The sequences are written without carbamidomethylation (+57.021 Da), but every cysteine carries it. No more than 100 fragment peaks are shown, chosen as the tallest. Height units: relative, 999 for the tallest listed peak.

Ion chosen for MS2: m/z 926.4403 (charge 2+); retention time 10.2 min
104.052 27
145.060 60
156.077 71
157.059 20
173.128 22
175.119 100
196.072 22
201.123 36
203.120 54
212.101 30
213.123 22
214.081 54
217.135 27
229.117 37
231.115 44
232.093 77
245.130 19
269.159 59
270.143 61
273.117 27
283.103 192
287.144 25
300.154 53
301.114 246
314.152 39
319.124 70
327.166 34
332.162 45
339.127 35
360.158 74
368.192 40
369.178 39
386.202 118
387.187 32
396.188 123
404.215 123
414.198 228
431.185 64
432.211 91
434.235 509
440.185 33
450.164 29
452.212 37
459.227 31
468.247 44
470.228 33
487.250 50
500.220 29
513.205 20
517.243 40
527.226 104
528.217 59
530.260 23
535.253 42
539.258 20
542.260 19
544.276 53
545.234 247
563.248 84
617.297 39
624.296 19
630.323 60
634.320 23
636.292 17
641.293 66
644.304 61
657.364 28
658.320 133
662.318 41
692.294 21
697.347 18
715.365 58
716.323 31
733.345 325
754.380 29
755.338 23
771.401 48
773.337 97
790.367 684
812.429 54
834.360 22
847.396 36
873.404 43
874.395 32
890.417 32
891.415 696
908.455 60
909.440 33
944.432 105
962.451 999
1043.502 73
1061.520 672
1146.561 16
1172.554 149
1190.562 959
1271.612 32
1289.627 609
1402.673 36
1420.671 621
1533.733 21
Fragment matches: 962.451 [y10], 1190.562 [y12], 891.415 [y9], 790.367 [y8], 1061.520 [y11], 1420.671 [y14], 1289.627 [y13], 434.235 [y4], 733.345 [y7], 545.234 [b6-H2O], 301.114 [b4-H2O], 414.198 [b5-H2O], 1172.554 [y12-H2O], 404.215 [a5], 944.432 [y10-H2O], 175.119 [y1], 432.211 [b5], 563.248 [b6], 232.093 [b3], 360.158 [internal MVE], 1043.502 [y11-H2O], 319.124 [b4], 644.304 [b7-H2O], 145.060 [b2], 214.081 [b3-H2O], 203.120 [internal MV-CO], 300.154 [internal EVA], 332.162 [internal SIM], 231.115 [internal MV], 873.404 [y9-H2O], 535.253 [a6], 662.318 [b7], 314.152 [internal SIM-H2O], 229.117 [internal VE], 201.123 [internal SI], 327.166 [internal ATGP], 874.395 [y9-NH3], 1271.612 [y13-H2O], 716.323 [y7-NH3], 459.227 [internal MVEV], 104.052 [imm(M)], 217.135 [internal IM-CO], 634.320 [a7], 173.128 [internal SI-CO], 245.130 [internal IM], 636.292 [y6]
Best hit: SGSSIMVEVATGPSDSATR (confident)
PTMs: none | Mass error: -1.1 ppm | Intensity explained: 77% | Cleavages seen: 14 of 18 | Precursor neutral mass: 1850.866 Da | Stretches of unproven order: S1-G2, S14-D15, S16-T18

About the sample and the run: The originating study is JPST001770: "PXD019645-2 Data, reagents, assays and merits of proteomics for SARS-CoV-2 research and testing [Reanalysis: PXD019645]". Digestion was done with trypsin. The measurements were made on Orbitrap Fusion Lumos.